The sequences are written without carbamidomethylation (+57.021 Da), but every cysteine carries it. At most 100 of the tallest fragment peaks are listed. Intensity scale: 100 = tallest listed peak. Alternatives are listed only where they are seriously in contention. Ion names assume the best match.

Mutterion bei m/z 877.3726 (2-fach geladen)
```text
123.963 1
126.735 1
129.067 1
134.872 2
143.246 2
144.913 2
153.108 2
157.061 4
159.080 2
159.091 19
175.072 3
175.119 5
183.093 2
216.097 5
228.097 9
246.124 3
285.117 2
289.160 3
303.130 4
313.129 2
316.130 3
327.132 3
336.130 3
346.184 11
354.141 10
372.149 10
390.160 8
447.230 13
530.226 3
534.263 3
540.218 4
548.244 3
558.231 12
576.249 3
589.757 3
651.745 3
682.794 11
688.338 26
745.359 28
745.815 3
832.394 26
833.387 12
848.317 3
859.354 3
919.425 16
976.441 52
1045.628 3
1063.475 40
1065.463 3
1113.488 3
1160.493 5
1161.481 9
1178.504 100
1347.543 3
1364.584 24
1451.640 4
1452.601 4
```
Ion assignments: 175.119 is y1, 289.160 is y2, 346.184 is y3, 447.230 is y4, 534.263 is y5, 688.338 is y7, 745.359 is y8, 832.394 is y9, 919.425 is y10, 976.441 is y11, 1063.475 is y12, 1178.504 is y13, 589.757 is y13++, 1364.584 is y14, 682.794 is y14++, 175.072 is b2, 303.130 is b4, 390.160 is b5, 576.249 is b6, 1160.493 is y13-H2O, 1161.481 is y13-NH3, 1347.543 is y14-NH3, 745.815 is y16-H2O++, 157.061 is b2-H2O, 228.097 is b3-H2O, 285.117 is b4-H2O, 372.149 is b5-H2O, 558.231 is b6-H2O, 548.244 is a6, 129.067 is int AG, 216.097 is int SAG, 159.091 is immonium W
Best candidate: SSAGSWN(deam)SGSSGPGSTGNR (confidence 99%)
Modifications: deamidation on N7 | Elemental formula: C68H104N24O31 | Theoretical neutral mass: 1752.7299 Da | Precursor mass error: +0.4 ppm | Cleavages seen: 15 of 18 | From protein: Fibrinogen alpha chain (FGA, P02671) | Protein positions: 290-308 | Order not shown by the fragments: A3-G4, P13-G14

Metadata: This one is from Homo sapiens. Sample details: material: omental adipose tissue; method: label-free, Q Exactive. These are HCD spectra.